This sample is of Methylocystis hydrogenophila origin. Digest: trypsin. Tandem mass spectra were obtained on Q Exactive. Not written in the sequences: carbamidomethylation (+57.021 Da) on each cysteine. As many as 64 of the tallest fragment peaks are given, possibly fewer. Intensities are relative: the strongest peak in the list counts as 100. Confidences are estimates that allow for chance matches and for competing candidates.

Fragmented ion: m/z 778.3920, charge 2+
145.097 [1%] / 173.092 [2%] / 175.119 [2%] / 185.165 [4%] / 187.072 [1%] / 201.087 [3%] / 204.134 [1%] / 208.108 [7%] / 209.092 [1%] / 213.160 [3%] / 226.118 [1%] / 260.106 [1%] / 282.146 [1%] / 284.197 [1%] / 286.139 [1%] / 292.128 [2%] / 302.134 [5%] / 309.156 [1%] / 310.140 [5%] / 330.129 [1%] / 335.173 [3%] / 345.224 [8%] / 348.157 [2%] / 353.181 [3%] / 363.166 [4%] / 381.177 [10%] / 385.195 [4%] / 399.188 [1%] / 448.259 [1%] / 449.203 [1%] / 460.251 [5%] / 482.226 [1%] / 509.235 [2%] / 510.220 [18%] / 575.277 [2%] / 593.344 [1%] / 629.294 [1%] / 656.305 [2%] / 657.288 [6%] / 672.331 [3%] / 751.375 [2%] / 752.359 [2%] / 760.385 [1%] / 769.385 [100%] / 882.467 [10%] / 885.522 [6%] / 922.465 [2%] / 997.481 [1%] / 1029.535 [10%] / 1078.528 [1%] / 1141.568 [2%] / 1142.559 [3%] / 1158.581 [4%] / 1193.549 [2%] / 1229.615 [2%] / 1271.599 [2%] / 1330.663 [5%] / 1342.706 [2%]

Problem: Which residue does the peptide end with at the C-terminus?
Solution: Arginine [R].

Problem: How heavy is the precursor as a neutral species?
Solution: It comes to 1554.769 Da, via (m/z − 1.00728) × 2.

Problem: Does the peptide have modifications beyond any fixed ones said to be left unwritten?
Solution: None to report.

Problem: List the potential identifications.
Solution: QPTAEFLPPDDLGR, 99%

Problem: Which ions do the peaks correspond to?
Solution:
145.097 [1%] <internal TA-CO> / 173.092 [2%] <internal TA> / 175.119 [2%] <y1+> / 185.165 [4%] <n/a> / 187.072 [1%] <n/a> / 201.087 [3%] <internal AE> / 204.134 [1%] <n/a> / 208.108 [7%] <b2-H2O+> / 209.092 [1%] <b2-NH3+> / 213.160 [3%] <n/a> / 226.118 [1%] <b2+> / 260.106 [1%] <n/a> / 282.146 [1%] <n/a> / 284.197 [1%] <n/a> / 286.139 [1%] <internal DLG> / 292.128 [2%] <n/a> / 302.134 [5%] <internal TAE> / 309.156 [1%] <b3-H2O+> / 310.140 [5%] <b3-NH3+> / 330.129 [1%] <n/a> / 335.173 [3%] <n/a> / 345.224 [8%] <y3+> / 348.157 [2%] <internal AEF> / 353.181 [3%] <n/a> / 363.166 [4%] <n/a> / 381.177 [10%] <b4-NH3+> / 385.195 [4%] <y7++> / 399.188 [1%] <internal PTAE> / 448.259 [1%] <n/a> / 449.203 [1%] <internal TAEF> / 460.251 [5%] <y4+> / 482.226 [1%] <n/a> / 509.235 [2%] <b5-H2O+> / 510.220 [18%] <b5-NH3+> / 575.277 [2%] <y5+> / 593.344 [1%] <n/a> / 629.294 [1%] <n/a> / 656.305 [2%] <b6-H2O+> / 657.288 [6%] <b6-NH3+> / 672.331 [3%] <y6+> / 751.375 [2%] <y7-H2O+> / 752.359 [2%] <y7-NH3+> / 760.385 [1%] <n/a> / 769.385 [100%] <y7+> / 882.467 [10%] <y8+> / 885.522 [6%] <n/a> / 922.465 [2%] <n/a> / 997.481 [1%] <n/a> / 1029.535 [10%] <y9+> / 1078.528 [1%] <b10-H2O+> / 1141.568 [2%] <n/a> / 1142.559 [3%] <n/a> / 1158.581 [4%] <y10+> / 1193.549 [2%] <b11-H2O+> / 1229.615 [2%] <y11+> / 1271.599 [2%] <n/a> / 1330.663 [5%] <y12+> / 1342.706 [2%] <n/a>
Further peaks fit a co-eluting peptide: IVAEEQPQLVIMGK, 2+, precursor 777.93. Ions: y2+ 204.134, b2+ 213.160, b3+ 284.197, y3+ 335.173, y4+ 448.259, y8+ 885.522, y12+ 1342.706